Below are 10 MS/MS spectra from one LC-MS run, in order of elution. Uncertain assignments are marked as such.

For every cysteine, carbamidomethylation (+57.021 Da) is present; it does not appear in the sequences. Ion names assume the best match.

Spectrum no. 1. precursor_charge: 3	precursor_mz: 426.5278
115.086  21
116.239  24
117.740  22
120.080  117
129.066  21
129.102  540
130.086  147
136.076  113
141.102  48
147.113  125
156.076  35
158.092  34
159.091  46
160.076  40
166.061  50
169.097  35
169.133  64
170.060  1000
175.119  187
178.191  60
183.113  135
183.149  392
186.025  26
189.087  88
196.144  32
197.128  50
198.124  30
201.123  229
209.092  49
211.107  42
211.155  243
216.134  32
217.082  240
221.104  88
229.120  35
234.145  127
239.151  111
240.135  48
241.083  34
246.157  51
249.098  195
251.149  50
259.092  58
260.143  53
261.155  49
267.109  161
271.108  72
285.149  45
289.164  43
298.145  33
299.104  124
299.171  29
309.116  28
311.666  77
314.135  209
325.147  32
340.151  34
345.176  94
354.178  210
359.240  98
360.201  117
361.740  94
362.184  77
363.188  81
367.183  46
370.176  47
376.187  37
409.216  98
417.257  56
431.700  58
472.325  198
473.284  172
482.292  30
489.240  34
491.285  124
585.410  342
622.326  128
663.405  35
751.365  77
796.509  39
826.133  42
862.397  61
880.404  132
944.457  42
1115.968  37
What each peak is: {"y1 +R": 175.119, "y3 +GG": 289.164, "b2 +KS": 216.134, "b5 +SEG": 489.240, "y1-NH3": 158.092, "b2-H2O": 198.124}
Potential peptides:
1. KSSEGQEQDGGR 0.30

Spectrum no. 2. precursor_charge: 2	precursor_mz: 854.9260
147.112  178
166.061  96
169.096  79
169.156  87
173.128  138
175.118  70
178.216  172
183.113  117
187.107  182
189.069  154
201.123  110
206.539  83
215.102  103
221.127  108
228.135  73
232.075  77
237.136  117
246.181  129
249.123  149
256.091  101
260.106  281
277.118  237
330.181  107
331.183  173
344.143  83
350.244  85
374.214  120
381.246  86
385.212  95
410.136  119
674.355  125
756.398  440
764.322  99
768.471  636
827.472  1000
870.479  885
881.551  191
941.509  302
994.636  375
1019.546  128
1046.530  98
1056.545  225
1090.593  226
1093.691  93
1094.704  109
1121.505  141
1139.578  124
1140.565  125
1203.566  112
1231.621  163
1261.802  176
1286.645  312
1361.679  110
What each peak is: -
Potential peptides: no confident match

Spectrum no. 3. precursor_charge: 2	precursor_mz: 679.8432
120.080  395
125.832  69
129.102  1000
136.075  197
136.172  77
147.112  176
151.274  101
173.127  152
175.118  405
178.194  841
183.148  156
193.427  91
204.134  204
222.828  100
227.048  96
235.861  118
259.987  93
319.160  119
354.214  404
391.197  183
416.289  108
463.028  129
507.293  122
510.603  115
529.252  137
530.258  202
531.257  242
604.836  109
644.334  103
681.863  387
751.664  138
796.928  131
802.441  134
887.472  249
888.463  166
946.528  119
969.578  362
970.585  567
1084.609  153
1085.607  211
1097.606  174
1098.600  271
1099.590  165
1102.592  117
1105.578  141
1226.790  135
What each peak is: -
Potential peptides: not identified

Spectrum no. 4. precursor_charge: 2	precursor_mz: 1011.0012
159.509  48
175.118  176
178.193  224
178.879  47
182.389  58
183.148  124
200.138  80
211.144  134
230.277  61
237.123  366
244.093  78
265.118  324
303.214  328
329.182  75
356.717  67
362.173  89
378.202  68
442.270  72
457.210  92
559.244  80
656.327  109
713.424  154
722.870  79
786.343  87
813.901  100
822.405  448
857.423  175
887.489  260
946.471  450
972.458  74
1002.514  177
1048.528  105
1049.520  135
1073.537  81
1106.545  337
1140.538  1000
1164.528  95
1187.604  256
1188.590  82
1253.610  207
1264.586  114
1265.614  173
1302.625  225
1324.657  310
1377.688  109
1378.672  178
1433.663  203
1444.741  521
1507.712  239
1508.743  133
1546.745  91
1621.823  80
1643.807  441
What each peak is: -
Potential peptides: unidentified

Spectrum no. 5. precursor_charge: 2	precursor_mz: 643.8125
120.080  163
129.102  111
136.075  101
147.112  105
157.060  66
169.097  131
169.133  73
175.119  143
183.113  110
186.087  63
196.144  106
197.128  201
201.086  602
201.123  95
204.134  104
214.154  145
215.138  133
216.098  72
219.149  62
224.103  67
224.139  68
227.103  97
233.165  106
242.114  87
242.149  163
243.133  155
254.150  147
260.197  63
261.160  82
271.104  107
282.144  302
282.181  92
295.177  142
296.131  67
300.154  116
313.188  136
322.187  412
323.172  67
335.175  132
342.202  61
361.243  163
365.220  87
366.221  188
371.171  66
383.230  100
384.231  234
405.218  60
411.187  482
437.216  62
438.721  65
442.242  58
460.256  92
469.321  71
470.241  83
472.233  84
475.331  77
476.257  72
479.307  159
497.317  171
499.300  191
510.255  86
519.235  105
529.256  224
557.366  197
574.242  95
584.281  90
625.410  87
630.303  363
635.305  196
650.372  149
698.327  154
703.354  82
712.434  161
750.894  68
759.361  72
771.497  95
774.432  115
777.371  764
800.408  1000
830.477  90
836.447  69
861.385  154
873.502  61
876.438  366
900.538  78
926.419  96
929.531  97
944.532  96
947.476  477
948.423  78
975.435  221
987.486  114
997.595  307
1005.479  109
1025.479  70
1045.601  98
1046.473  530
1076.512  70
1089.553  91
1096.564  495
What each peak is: -
Potential peptides: not identified
Seems to contain ions of: QLANYNFDFR, charge 2, m/z 644.31; its peaks: y1 175.119, b2 242.149, b3 313.188, y2 322.187, y3 437.216, y4 584.281, y5 698.327, y6 861.385, y7 975.435, y8 1046.473

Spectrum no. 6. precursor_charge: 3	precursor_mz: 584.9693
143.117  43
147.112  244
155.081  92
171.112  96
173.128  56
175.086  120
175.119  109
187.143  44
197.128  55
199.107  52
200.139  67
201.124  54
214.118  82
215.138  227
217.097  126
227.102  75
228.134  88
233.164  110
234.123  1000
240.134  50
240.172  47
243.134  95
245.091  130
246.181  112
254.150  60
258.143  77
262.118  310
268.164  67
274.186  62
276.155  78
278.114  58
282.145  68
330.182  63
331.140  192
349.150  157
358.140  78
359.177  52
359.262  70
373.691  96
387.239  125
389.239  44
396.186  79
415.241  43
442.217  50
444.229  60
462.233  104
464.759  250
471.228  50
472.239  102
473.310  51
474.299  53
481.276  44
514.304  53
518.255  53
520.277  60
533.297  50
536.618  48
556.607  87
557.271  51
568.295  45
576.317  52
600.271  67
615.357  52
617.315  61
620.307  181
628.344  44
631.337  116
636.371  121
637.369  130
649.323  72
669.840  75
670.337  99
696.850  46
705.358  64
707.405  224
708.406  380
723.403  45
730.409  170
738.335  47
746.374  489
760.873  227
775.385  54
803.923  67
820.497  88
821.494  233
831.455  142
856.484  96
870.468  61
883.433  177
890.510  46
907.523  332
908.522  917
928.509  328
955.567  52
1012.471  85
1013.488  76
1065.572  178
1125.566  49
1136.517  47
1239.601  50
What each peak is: -
Potential peptides: unknown
Seems to contain ions of: NFSIAYNIVK, charge 2, m/z 584.82; its peaks: y1 147.112, y2 246.181, b2 262.118, b3 349.150, b4 462.233, y4 473.310, y5 636.371, y6 707.405, y7 820.497, y8 907.523

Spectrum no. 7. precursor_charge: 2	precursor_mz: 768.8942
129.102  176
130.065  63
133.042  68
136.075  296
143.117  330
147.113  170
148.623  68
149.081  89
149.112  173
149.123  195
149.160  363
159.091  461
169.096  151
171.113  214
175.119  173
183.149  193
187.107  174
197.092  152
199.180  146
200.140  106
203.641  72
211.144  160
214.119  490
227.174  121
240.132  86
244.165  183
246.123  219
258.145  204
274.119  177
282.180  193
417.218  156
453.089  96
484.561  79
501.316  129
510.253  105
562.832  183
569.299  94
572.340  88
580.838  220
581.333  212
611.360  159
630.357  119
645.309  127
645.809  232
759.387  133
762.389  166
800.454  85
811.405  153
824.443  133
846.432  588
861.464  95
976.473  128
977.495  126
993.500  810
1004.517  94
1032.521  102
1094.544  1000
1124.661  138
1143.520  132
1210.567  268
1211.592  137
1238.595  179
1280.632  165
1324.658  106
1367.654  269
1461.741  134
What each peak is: -
Potential peptides: unknown
Seems to contain ions of: AVSWTFSEENVIR, charge 2, m/z 769.38; its peaks: b2 171.113, y1 175.119, b3 258.145, y4 501.316, y5 630.357, y7 846.432, y8 993.500, y9 1094.544, y10 1280.632, y11 1367.654

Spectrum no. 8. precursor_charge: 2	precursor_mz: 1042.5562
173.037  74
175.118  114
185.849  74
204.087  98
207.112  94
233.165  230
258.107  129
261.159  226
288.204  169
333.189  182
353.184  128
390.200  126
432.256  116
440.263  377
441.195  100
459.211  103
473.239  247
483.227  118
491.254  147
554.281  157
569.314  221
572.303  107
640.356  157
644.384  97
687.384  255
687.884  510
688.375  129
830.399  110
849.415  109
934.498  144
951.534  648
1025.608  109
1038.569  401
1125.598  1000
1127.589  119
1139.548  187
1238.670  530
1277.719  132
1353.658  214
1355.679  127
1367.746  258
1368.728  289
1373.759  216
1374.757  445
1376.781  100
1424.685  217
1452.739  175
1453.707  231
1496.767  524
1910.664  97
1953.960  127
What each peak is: -
Potential peptides: none found
Seems to contain ions of: LFETVEELSSPLTAHVTGR, charge 2, m/z 1043.54; its peaks: y1 175.118, b2 261.159, y3 333.189, b3 390.200, y4 432.256, y5 569.314, y6 640.356, y9 951.534, y10 1038.569, y11 1125.598, y14 1496.767

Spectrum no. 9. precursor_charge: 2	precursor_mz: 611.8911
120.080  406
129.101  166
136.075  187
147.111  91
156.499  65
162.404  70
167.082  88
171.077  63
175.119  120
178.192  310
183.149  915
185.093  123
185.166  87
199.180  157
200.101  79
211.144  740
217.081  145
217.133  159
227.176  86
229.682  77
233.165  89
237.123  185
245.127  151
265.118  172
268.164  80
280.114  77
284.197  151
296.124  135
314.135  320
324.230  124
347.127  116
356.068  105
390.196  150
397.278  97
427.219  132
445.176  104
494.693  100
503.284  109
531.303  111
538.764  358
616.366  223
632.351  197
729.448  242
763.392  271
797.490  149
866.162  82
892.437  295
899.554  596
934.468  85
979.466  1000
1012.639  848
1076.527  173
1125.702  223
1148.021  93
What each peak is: -
Potential peptides: no peptide assigned

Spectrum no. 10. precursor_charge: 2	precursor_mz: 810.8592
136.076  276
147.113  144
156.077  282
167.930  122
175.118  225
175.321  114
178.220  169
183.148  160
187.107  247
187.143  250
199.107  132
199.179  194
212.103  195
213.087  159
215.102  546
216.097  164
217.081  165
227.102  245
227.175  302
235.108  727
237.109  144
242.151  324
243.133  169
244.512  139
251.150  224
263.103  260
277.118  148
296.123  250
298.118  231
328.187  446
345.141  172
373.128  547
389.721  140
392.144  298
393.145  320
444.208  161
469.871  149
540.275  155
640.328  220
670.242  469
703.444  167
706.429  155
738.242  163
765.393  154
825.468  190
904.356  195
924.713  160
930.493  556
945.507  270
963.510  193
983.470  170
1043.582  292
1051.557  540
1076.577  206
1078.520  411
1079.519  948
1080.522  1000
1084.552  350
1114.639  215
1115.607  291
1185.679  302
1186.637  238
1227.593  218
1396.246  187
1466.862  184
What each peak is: -
Potential peptides: unknown

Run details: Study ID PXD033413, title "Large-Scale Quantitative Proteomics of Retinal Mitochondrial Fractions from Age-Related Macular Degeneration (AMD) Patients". The sample was obtained from Homo sapiens. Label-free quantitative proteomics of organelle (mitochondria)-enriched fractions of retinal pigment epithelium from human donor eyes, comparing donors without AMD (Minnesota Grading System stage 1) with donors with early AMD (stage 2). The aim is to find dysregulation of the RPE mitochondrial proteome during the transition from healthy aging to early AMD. Sample details: material: retinal pigment epithelium, organelle-enriched fraction; clinical group: no AMD (Minnesota Grading System stage 1). Cleaved with trypsin. The instrument used was Orbitrap Fusion Lumos.